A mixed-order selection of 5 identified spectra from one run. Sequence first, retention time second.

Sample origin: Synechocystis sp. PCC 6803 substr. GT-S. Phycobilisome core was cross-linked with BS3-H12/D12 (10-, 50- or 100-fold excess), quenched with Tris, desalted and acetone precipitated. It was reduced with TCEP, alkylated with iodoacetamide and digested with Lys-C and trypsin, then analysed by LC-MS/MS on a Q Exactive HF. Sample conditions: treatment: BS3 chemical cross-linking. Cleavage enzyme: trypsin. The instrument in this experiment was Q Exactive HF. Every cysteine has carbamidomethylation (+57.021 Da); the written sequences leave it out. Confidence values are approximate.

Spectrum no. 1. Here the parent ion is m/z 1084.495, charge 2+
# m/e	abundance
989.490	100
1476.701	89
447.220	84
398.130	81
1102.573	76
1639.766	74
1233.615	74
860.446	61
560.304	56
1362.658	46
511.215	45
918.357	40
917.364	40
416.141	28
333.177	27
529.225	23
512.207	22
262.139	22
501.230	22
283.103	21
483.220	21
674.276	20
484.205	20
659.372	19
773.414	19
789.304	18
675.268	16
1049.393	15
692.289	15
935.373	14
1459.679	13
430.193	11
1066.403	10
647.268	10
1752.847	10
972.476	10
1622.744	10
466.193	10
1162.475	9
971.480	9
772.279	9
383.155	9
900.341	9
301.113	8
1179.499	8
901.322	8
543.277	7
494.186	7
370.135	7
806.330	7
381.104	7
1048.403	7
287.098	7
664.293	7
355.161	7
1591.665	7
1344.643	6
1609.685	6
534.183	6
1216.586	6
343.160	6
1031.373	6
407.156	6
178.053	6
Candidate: EGNDLYNEMIESNVINADK (prob. 0.99)
Peak identities: 262.139 y2; 283.103 b3-H2O; 287.098 int. GND; 301.113 b3; 333.177 y3; 343.160 int. NDL; 398.130 b4-H2O; 407.156 int. YNE; 416.141 b4; 430.193 y4-NH3; 447.220 y4; 501.230 a5; 511.215 b5-H2O; 529.225 b5; 543.277 y5-NH3; 560.304 y5; 659.372 y6; 664.293 a6; 674.276 b6-H2O; 675.268 b6-NH3; 692.289 b6; 773.414 y7; 789.304 b7-NH3; 806.330 b7; 860.446 y8; 917.364 b8-H2O; 935.373 b8; 971.480 y9-H2O; 972.476 y9-H2O M+1; 989.490 y9; 1048.403 b9-H2O; 1049.393 b9-NH3; 1102.573 y10; 1162.475 b10-NH3; 1179.499 b10; 1216.586 y11-NH3; 1233.615 y11; 1344.643 y12-H2O; 1362.658 y12; 1459.679 y13-NH3; 1476.701 y13; 1591.665 b14-NH3; 1622.744 y14-NH3; 1639.766 y14; 1752.847 y15
Eluted at 63.3 min

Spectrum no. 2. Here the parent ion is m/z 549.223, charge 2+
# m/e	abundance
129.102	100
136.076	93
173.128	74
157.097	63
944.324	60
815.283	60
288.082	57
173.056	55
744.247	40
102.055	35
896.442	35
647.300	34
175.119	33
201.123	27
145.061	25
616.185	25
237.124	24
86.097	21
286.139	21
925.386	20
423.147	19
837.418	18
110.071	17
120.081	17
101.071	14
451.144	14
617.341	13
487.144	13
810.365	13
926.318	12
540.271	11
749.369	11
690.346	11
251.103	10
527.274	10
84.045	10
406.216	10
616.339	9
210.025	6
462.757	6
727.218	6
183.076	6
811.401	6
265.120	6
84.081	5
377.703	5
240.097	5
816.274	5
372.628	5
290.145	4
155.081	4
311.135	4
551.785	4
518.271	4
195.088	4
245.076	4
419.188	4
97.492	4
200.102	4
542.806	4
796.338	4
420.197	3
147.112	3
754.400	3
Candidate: (+43.01)-EDYVEEDR (prob. 0.90)
Peak identities: 84.045 imm E-H2O; 102.055 imm E; 136.076 imm Y; 145.061 a1; 173.056 b1; 175.119 y1; 288.082 b2; 290.145 y2; 419.188 y3; 423.147 a3; 451.144 b3; 647.300 y5; 810.365 y6; 925.386 y7
Eluted at 31.9 min

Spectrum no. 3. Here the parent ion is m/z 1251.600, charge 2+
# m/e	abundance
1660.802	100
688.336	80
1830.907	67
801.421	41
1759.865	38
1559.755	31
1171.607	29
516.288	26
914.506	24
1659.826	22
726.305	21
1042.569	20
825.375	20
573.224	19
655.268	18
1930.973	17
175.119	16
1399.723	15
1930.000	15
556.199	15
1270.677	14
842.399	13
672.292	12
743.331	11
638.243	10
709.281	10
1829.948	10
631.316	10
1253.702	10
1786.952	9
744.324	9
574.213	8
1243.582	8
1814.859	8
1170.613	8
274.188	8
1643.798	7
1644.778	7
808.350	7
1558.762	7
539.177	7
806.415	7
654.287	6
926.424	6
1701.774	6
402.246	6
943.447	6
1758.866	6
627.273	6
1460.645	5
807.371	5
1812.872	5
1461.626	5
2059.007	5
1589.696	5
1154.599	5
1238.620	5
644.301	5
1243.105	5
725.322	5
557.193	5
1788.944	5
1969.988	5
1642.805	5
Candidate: NSAGNEVAVTCEVQ(+0.98)QLLGDNQVR (prob. 0.95)
Peak identities: 175.119 y1; 274.188 y2; 402.246 y3; 516.288 y4; 556.199 b6-NH3; 573.224 b6; 631.316 y5; 644.301 a7; 654.287 b7-H2O; 655.268 b7-NH3; 672.292 b7; 688.336 y6; 725.322 b8-H2O; 726.305 b8-NH3; 743.331 b8; 801.421 y7; 825.375 b9-NH3; 842.399 b9; 914.506 y8; 926.424 b10-NH3; 943.447 b10; 1042.569 y9; 1171.607 y10; 1270.677 y11; 1399.723 y12; 1460.645 b14; 1559.755 y13; 1660.802 y14; 1701.774 b16; 1759.865 y15; 1812.872 y16-H2O; 1814.859 b17; 1830.907 y16; 2059.007 y18
Eluted at 74.5 min

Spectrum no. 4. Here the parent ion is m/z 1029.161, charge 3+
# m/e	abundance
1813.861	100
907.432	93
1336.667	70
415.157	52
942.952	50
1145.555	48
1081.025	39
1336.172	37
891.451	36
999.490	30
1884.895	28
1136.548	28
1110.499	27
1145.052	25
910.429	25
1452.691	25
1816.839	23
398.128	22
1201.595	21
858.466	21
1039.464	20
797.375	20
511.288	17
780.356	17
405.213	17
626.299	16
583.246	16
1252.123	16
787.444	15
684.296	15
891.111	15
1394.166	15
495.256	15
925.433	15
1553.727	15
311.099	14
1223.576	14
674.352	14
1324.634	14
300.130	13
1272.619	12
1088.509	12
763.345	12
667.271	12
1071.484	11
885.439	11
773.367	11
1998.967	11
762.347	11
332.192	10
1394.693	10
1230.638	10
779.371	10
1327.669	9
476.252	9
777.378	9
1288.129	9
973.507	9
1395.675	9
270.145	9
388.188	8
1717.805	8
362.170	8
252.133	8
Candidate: NANDPATLQYLAPYTGATLAEHFMYQGK (prob. 0.99)
Peak identities: 252.133 int. PAT-H2O; 270.145 int. PAT; 300.130 b3; 332.192 y3; 362.170 int. PYT; 398.128 b4-NH3; 405.213 int. LQY; 415.157 b4; 476.252 int. QYLA; 495.256 y4; 511.288 int. PATLQ; 583.246 b6; 626.299 y5; 667.271 b7-NH3; 674.352 int. PATLQY; 684.296 b7; 773.367 y6; 777.378 y14^2; 779.371 b8-H2O; 780.356 b8-NH3; 797.375 b8; 907.432 y16^2; 910.429 y7; 925.433 b9; 942.952 y17^2; 999.490 y18^2; 1039.464 y8; 1071.484 b10-NH3; 1081.025 y19^2; 1088.509 b10; 1110.499 y9; 1136.548 y20-NH3^2; 1145.052 y20^2; 1145.555 y20^2 M+1; 1201.595 b11; 1223.576 y10; 1252.123 y22^2; 1272.619 b12; 1324.634 y11; 1327.669 y24-NH3^2; 1336.172 y24^2; 1336.667 y24^2 M+1; 1395.675 y12; 1452.691 y13; 1553.727 y14; 1813.861 y16; 1884.895 y17
Eluted at 76.8 min

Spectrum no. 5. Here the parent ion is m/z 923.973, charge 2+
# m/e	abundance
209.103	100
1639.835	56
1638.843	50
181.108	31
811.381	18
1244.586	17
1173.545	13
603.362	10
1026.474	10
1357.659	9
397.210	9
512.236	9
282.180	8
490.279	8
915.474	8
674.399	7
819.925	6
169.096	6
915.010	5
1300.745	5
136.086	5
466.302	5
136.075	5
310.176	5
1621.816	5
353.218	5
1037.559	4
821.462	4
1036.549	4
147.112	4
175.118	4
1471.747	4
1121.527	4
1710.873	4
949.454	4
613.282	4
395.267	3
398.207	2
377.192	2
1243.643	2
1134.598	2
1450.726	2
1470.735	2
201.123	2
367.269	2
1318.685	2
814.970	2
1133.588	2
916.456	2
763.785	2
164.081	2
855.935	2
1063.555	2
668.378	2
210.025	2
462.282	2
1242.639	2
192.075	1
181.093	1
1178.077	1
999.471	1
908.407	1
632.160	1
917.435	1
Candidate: HAPALLAFTNPTTN(+0.98)SYK (prob. 0.98)
Peak identities: 136.075 imm Y; 147.112 y1; 169.096 int. AP; 181.108 a2; 209.103 b2; 282.180 int. PAL; 310.176 y2; 353.218 int. APAL; 377.192 b4; 395.267 int. PALL; 397.210 y3; 462.282 a5; 466.302 int. PALLA; 490.279 b5; 512.236 y4; 603.362 b6; 613.282 y5; 674.399 b7; 811.381 y7; 819.925 y15^2; 821.462 b8; 908.407 y8-NH3; 915.474 precursor-NH3^2; 1026.474 y9; 1036.549 b10; 1037.559 b10 M+1; 1133.588 b11; 1134.598 b11 M+1; 1173.545 y10; 1244.586 y11; 1318.685 b13-NH3; 1357.659 y12; 1450.726 b14; 1470.735 y13; 1621.816 y15-NH3; 1638.843 y15; 1639.835 y15 M+1
Eluted at 54.8 min